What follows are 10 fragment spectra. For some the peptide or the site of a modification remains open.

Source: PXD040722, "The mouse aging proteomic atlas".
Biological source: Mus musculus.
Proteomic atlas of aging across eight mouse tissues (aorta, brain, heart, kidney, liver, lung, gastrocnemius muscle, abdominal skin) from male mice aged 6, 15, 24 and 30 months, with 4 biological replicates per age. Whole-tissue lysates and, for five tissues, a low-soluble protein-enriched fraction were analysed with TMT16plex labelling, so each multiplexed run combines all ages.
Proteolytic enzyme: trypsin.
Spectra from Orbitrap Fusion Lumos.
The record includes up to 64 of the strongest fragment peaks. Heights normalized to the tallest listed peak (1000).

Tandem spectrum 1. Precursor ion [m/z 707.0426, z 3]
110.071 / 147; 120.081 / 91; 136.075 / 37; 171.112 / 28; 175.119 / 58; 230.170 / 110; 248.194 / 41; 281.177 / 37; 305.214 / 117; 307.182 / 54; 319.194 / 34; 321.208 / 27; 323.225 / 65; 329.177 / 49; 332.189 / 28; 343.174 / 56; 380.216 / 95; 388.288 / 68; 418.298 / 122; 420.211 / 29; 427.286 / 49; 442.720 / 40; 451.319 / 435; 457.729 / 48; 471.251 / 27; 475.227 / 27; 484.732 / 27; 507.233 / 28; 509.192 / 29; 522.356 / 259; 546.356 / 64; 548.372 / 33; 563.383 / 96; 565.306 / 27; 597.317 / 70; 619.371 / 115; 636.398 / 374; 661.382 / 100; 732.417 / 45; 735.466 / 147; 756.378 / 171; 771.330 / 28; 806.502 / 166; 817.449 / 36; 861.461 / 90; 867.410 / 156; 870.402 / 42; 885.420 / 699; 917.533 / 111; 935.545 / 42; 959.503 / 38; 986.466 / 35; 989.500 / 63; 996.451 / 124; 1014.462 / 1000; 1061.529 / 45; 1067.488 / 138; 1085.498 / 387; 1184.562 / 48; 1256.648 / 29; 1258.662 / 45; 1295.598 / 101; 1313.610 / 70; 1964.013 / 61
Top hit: (+304.21)-LQDAEEAVEAVNAK(+304.21) plus an aluminium ion in place of three protons (+23.958 Da), site not determined
Assignment confidence: very likely, 90%
Peak labels: {"1014.46": "b6", "451.32": "y1", "1085.50": "b7", "636.40": "y3", "522.36": "y2", "806.50": "y5", "735.47": "y4", "1067.49": "b7-H2O", "996.45": "b6-H2O", "418.30": "b1", "305.21": "whole tag", "619.37": "y3-NH3", "917.53": "y6-H2O", "1295.60": "b9-H2O", "661.38": "b3", "861.46": "b5", "1313.61": "b9", "546.36": "b2", "1184.56": "b8", "732.42": "b4", "1258.66": "y9", "935.55": "y6", "986.47": "a6", "171.11": "int AV"}

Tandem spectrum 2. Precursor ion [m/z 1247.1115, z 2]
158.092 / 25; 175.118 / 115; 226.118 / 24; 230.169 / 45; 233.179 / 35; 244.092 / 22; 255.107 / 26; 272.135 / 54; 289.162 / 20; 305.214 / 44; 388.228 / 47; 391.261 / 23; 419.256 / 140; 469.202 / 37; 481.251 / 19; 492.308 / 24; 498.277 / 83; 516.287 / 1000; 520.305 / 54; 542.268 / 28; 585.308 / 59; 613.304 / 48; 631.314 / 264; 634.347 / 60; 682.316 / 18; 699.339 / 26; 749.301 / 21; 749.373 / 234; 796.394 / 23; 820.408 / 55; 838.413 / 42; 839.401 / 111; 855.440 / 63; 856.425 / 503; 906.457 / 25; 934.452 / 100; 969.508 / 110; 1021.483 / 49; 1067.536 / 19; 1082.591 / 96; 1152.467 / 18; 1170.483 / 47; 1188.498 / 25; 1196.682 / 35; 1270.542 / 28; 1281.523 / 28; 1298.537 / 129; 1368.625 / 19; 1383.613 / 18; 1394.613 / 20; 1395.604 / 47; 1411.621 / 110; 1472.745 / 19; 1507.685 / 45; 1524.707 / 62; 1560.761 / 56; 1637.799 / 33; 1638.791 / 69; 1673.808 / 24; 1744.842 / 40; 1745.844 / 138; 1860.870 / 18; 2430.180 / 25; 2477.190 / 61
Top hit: [+304.2071]-NTNDANSC[+45.9877]QIIIPQN[+0.9840]QVNR
Assignment confidence: very likely, 90%
Peak labels: {"516.29": "y4", "856.43": "y7", "631.31": "y5", "749.37": "b4", "419.26": "b1", "1298.54": "b9", "175.12": "y1", "839.40": "y7-NH3", "969.51": "y8", "1411.62": "b10", "934.45": "b6", "1082.59": "y9", "498.28": "y4-H2O", "1524.71": "b11", "634.35": "b3", "820.41": "b5", "272.14": "y2-NH3", "520.31": "b2", "1021.48": "b7", "388.23": "y3", "1170.48": "b8", "1507.69": "b11-NH3", "305.21": "whole tag", "1744.84": "y15", "469.20": "int PQN[+0.9840]Q", "1637.80": "b12", "1270.54": "a9", "1281.52": "b9-NH3", "906.46": "a6", "158.09": "y1-NH3", "492.31": "a2", "226.12": "int PQ", "1673.81": "y14", "391.26": "a1", "244.09": "int QN[+0.9840]", "289.16": "y2", "682.32": "int PQN[+0.9840]QVN", "1152.47": "b8-H2O"}

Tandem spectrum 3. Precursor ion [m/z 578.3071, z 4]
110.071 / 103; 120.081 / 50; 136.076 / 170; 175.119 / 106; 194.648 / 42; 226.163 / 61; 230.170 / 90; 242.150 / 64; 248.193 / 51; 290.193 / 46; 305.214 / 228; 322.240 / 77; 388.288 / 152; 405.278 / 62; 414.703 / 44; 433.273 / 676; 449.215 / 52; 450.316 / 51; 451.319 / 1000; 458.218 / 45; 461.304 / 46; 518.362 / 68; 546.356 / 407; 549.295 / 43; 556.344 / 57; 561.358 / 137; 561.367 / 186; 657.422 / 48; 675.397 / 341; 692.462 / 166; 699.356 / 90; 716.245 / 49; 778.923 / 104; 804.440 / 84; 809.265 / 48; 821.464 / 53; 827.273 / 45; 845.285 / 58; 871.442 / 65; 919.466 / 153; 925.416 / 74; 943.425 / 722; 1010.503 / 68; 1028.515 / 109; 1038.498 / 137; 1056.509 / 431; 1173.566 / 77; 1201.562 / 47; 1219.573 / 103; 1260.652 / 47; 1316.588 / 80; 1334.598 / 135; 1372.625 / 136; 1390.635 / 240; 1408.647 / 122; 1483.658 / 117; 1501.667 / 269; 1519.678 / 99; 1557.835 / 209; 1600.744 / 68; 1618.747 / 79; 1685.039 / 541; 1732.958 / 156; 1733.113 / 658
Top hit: (+304.21)-QLEEDLYDGQVLQK(+304.21) with an aluminium ion in place of three protons (+23.958 Da) (unlocalised)
Assignment confidence: very likely, 90%
Peak labels: {"451.32": "y1", "943.43": "b5", "433.27": "b1", "1056.51": "b6", "546.36": "b2", "675.40": "b3", "1501.67": "b10-H2O", "305.21": "whole tag", "561.37": "y2-H2O", "136.08": "imm. Y", "692.46": "y3", "1038.50": "b6-H2O", "1334.60": "b8", "1028.52": "a6", "1219.57": "b7", "1519.68": "b10", "804.44": "b4", "1316.59": "b8-H2O", "1618.75": "b11", "925.42": "b5-H2O", "518.36": "a2", "1600.74": "b11-H2O", "242.15": "int LQ", "405.28": "a1", "226.16": "y1^2", "1201.56": "b7-H2O", "290.19": "y2^2"}

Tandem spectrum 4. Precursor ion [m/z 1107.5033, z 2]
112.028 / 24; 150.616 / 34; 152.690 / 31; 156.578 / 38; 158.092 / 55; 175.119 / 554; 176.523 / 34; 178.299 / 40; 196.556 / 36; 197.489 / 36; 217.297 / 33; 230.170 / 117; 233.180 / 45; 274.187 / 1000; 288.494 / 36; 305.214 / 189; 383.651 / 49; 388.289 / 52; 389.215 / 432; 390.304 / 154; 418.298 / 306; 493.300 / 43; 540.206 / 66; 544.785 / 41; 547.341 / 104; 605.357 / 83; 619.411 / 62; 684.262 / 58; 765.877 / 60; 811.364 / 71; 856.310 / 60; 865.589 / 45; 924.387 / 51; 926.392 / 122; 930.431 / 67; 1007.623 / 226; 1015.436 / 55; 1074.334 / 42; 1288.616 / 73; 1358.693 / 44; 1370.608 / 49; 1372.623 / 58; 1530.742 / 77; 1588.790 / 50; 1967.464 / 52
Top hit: [+304.2071]-IEC[+45.9877]DDK[+304.2071]GDGSC[+47.9847]DVR
Assignment confidence: toss-up, 40%
Peak labels: {"274.19": "y2", "175.12": "y1", "389.22": "y3", "418.30": "b1", "305.21": "whole tag", "390.30": "a1", "926.39": "b5", "547.34": "b2", "605.36": "int DK[+304.2071]G", "1530.74": "b8", "1288.62": "y9", "811.36": "b4", "540.21": "y4", "765.88": "b8^2", "856.31": "y8", "684.26": "y6", "158.09": "y1-NH3", "1358.69": "b6"}

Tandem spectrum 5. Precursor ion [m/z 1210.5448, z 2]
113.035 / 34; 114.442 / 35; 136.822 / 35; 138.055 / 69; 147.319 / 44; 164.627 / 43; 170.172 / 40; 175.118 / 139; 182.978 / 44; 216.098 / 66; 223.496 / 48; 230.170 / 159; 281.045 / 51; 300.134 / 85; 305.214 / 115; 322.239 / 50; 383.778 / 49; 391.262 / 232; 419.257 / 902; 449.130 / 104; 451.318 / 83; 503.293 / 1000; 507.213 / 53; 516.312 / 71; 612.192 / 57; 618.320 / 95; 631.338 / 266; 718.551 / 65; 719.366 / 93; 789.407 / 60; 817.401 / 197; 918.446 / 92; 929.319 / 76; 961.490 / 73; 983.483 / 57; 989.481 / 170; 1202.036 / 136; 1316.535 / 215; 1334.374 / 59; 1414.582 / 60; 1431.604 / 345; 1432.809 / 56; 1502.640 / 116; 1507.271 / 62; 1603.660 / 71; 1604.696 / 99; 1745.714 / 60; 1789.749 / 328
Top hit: [+304.2071]-NPDGETAPW[+15.9949]C[+45.9877]YTTDSQLR
Assignment confidence: long shot, 20%
Competing matches: [+304.2071]-NPDGETAP[+15.9949]WC[+45.9877]YTTDSQLR (long shot, 15%)
Positional isomers that this scan does not fully resolve.
Peak labels for the leading candidate: {"503.29": "y4", "419.26": "b1", "1431.60": "y11", "1789.75": "y15", "631.34": "b3", "391.26": "a1", "1316.54": "y10-H2O", "817.40": "b5", "989.48": "b7", "175.12": "y1", "1202.04": "precursor-NH3^2", "1502.64": "y12", "305.21": "whole tag", "449.13": "int PW[+15.9949]C[+45.9877]", "618.32": "y5", "719.37": "y6", "918.45": "b6", "300.13": "int PW[+15.9949]", "961.49": "a7", "516.31": "b2", "216.10": "int SQ", "1414.58": "y11-NH3", "789.41": "a5", "983.48": "y8", "612.19": "int PW[+15.9949]C[+45.9877]Y"}

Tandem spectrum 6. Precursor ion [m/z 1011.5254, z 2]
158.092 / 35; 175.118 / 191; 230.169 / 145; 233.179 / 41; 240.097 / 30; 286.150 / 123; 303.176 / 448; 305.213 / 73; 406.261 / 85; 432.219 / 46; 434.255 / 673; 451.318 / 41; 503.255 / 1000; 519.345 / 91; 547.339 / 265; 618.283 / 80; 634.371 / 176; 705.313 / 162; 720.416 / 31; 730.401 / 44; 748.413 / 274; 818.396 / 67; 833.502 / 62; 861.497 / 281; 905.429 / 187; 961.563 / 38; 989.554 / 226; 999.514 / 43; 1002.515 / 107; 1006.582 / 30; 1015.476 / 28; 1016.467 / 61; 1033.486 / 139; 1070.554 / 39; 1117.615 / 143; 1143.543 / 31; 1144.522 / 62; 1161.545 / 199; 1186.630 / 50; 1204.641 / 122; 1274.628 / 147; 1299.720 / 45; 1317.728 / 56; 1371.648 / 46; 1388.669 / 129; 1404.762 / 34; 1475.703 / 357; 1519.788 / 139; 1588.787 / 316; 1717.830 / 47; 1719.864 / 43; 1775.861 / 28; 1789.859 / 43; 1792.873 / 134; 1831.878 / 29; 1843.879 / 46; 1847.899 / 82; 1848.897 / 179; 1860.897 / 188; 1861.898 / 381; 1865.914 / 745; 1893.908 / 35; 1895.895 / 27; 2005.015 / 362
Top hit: (+304.21)-Q(+0.98)ISNLQQSISDAEQR
Assignment confidence: near certain, 99%
Modified residues: a TMTpro tag on the N-terminus and deamidation on Q1
Peak labels: {"503.26": "y4", "434.26": "b1", "303.18": "y2", "1475.70": "y13", "1588.79": "y14", "861.50": "b5", "748.41": "b4", "547.34": "b2", "989.55": "b6", "1161.55": "y10", "175.12": "y1", "905.43": "y8", "634.37": "b3", "705.31": "y6", "1274.63": "y11", "1117.62": "b7", "1519.79": "b11", "1033.49": "y9", "1388.67": "y12", "286.15": "y2-NH3", "1204.64": "b8", "1002.52": "precursor-H2O^2", "519.35": "a2", "406.26": "a1", "618.28": "y5", "305.21": "whole tag", "818.40": "y7", "1144.52": "y10-NH3", "833.50": "a5", "1016.47": "y9-NH3", "1317.73": "b9", "1186.63": "b8-H2O", "1371.65": "y12-NH3", "432.22": "y3", "1299.72": "b9-H2O", "730.40": "b4-H2O", "1719.86": "b13", "961.56": "a6", "158.09": "y1-NH3", "1404.76": "b10", "1143.54": "y10-H2O", "720.42": "a4", "1015.48": "y9-H2O"}

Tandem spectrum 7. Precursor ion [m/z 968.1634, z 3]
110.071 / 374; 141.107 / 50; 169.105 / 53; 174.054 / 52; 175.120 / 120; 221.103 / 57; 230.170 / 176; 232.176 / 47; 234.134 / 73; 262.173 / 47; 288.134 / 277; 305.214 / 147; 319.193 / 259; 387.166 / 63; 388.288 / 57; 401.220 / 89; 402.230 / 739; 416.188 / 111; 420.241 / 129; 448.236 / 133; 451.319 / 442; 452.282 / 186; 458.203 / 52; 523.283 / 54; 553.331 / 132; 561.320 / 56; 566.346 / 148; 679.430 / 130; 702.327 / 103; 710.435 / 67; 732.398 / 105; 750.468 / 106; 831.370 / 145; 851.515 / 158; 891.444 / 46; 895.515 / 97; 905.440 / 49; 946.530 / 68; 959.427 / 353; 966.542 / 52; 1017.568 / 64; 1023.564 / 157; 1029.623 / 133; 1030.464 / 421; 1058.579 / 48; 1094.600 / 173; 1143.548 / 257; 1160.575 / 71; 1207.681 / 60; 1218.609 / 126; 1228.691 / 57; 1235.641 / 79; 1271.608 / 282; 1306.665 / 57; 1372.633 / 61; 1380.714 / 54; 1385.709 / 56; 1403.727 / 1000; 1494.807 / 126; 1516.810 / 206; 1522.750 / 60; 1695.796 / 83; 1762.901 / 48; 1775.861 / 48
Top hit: [+304.2071]-FTC[+45.9877]EQALQHPW[+3.9949]IAGDTALDK[+304.2071]
Assignment confidence: toss-up, 40%
Peak labels: {"451.32": "y1", "1030.46": "b6", "110.07": "imm. H", "959.43": "b5", "1271.61": "b8", "288.13": "int PW[+3.9949]", "1143.55": "b7", "452.28": "b1", "1094.60": "y8", "851.52": "y5", "1023.56": "y7", "566.35": "y2", "305.21": "whole tag", "831.37": "b4", "553.33": "b2", "679.43": "y3", "1494.81": "y11", "750.47": "y4", "702.33": "b3", "401.22": "int PW[+3.9949]I", "1695.80": "b11", "1207.68": "y9", "966.54": "y6"}

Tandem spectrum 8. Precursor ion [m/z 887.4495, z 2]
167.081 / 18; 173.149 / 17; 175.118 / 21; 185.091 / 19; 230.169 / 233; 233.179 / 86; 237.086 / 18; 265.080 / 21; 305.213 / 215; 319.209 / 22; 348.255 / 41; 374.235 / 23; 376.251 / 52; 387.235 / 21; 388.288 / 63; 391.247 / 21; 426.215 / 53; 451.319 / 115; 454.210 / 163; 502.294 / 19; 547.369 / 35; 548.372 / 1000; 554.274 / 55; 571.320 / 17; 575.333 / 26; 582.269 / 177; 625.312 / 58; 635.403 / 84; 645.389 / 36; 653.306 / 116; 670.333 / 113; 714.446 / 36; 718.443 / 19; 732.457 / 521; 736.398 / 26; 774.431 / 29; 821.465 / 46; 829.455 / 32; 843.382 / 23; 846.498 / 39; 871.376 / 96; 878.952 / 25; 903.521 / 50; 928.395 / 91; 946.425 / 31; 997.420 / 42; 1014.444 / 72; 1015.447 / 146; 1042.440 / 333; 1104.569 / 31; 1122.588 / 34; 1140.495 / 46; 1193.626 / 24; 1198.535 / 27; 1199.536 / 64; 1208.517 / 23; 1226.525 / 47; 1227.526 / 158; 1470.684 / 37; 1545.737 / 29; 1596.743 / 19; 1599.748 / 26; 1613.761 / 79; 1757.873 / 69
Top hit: [+304.2071]-C[+45.9877]QAW[+31.9898]GNPSPK[+304.2071]
Assignment confidence: toss-up, 40%
Peak labels: {"548.37": "y2", "732.46": "y4", "1042.44": "b6", "305.21": "whole tag", "582.27": "b2", "454.21": "b1", "653.31": "b3", "451.32": "y1", "871.38": "b4", "928.40": "b5", "635.40": "y3", "1014.44": "a6", "625.31": "a3", "554.27": "a2", "426.22": "a1", "903.52": "y6", "1226.53": "b8", "846.50": "y5", "714.45": "y4-H2O", "1104.57": "y7-NH3", "1198.54": "a8", "843.38": "a4", "1208.52": "b8-H2O", "185.09": "int PS", "167.08": "int PS-H2O"}

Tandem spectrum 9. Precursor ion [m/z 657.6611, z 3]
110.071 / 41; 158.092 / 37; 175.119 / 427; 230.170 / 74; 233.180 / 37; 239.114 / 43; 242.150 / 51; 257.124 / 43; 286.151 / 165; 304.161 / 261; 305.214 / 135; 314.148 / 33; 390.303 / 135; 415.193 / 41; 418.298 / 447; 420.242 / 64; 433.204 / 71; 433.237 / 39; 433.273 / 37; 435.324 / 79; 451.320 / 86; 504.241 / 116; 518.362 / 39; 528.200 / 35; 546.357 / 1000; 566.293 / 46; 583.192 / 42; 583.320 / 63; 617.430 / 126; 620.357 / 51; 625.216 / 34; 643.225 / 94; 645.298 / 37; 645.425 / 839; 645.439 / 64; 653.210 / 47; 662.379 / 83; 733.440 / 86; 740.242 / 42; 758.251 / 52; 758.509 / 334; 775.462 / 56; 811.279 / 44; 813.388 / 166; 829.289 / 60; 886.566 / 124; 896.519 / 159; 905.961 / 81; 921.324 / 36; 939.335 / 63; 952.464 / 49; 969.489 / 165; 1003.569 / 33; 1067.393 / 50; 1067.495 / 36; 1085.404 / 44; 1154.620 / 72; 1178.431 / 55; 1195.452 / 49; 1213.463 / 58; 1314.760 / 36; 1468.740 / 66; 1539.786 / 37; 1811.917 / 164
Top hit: (+304.21)-IQVLQQQADDAEER with an aluminium ion in place of three protons (+23.958 Da) (unlocalised)
Assignment confidence: very likely, 85%
Competing matches: (+304.21)-IQVLQQQADDAEER and an aluminium ion in place of three protons (+23.958 Da), position not fixed by the fragments (long shot, 5%)
The peaks leave doubt about the order of one residue pair.
Peak labels for the leading candidate: {"546.36": "b2", "645.43": "b3", "418.30": "b1", "175.12": "y1", "758.51": "b4", "304.16": "y2", "286.15": "y2-H2O", "390.30": "a1", "305.21": "whole tag", "617.43": "a3", "886.57": "b5", "504.24": "y4", "433.20": "y3", "939.34": "y8-H2O", "829.29": "y7", "1213.46": "y10", "758.25": "y6", "242.15": "int LQ", "1067.39": "y9-H2O", "1195.45": "y10-H2O", "811.28": "y7-H2O", "1085.40": "y9", "257.12": "int QQ", "740.24": "y6-H2O", "415.19": "y3-H2O", "518.36": "a2", "158.09": "y1-NH3"}

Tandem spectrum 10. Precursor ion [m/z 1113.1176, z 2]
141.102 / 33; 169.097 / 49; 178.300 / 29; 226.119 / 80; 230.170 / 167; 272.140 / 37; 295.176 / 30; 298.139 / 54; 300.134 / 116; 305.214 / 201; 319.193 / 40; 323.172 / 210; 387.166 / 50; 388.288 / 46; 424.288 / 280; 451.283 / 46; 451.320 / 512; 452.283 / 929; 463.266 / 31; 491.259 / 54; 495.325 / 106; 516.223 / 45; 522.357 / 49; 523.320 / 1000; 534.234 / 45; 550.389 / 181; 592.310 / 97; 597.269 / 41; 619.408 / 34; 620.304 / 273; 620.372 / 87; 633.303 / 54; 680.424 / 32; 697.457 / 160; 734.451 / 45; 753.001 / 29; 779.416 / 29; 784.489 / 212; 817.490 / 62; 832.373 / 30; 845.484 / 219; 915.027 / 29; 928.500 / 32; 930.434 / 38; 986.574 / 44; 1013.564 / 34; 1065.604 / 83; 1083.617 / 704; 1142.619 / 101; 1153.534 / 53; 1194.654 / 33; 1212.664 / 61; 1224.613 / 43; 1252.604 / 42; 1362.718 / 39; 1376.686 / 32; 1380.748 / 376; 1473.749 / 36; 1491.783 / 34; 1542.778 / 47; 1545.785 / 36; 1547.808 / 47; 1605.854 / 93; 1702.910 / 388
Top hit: (+304.21)-FAPPQPAEPW(+15.99)SFVK(+304.21)
Assignment confidence: likely, 70%
Competing matches: (+304.21)-FAPPQPAEP(+15.99)WSFVK(+304.21) (long shot, 5%)
Positional isomers that this scan does not fully resolve.
Peak labels for the leading candidate: {"523.32": "b2", "452.28": "b1", "1083.62": "y6", "451.32": "y1", "1702.91": "y12", "1380.75": "y9", "424.29": "a1", "620.30": "int PPQPAE", "845.48": "b5", "784.49": "y4", "323.17": "int PPQ", "305.21": "whole tag", "550.39": "y2", "697.46": "y3", "300.13": "int PW(+15.99)", "495.33": "a2", "1142.62": "b8", "1605.85": "y11", "620.37": "b3", "1065.60": "y6-H2O", "226.12": "int PQ", "817.49": "a5", "1212.66": "y7", "633.30": "int PW(+15.99)SFV", "298.14": "int PAE", "491.26": "int PPQPA", "387.17": "int PW(+15.99)S", "169.10": "int AP", "534.23": "int PW(+15.99)SF", "597.27": "int PAEPW(+15.99)", "272.14": "int PW(+15.99)-CO", "1491.78": "y10-NH3", "141.10": "int AP-CO", "1194.65": "y7-H2O", "680.42": "y3-NH3"}